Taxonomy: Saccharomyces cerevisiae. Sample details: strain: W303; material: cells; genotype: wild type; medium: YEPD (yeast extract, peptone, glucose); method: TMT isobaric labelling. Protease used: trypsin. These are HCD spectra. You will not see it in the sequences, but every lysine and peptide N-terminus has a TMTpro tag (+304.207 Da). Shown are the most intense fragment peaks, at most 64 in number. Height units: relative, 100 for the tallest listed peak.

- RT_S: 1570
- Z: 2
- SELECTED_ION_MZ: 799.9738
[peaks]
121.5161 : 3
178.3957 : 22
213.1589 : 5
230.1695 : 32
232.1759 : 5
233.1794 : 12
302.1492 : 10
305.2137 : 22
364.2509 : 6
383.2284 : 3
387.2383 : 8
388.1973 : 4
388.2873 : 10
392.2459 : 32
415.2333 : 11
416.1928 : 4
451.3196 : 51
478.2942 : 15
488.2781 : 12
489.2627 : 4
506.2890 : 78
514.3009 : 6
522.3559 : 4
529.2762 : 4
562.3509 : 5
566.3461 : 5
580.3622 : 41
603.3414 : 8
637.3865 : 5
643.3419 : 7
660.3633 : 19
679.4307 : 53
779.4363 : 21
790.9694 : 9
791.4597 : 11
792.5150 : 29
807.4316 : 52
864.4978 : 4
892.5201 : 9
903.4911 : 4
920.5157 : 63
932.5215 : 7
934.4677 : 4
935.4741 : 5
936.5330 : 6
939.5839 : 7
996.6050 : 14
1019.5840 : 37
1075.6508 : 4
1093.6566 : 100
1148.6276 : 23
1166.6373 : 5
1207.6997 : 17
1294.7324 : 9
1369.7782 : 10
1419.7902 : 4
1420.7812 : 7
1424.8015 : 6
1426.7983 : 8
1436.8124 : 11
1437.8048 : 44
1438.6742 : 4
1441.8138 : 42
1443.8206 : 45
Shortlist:
#1 SNPGFIVEK - 99%
Modified residues: only the fixed ones; Chemical formula: C61[13C]14H121N13[15N]4O20; Monoisotopic mass: 1597.9325 Da; Error: +0.3 ppm; Bond coverage: 8 of 8; Protein: Large ribosomal subunit protein uL30m (MRPL33, P20084); Organism: Saccharomyces cerevisiae; Observed mass: 1597.933 Da; Stretches of unproven order: none
Annotation: 1093.6566: y7, 506.2890: b2, 920.5157: b6, 679.4307: y3, 807.4316: b5, 451.3196: y1, 580.3622: y2, 1019.5840: b7, 392.2459: b1, 792.5150: y4, 1148.6276: b8, 305.2137: cleaved tag, 779.4363: a5, 660.3633: b4, 1207.6997: y8, 478.2942: a2, 996.6050: y6, 488.2781: b2-18, 791.4597: precursor-17^2, 415.2333: PGFI internal, 302.1492: PGF internal, 892.5201: a6, 790.9694: precursor-18^2, 603.3414: b3, 643.3419: b4-17, 939.5839: y5, 364.2509: a1, 514.3009: PGFIV internal, 213.1589: IV internal, 562.3509: y2-18, 489.2627: b2-17, 1075.6508: y7-18, 416.1928: NPGF internal, 903.4911: b6-17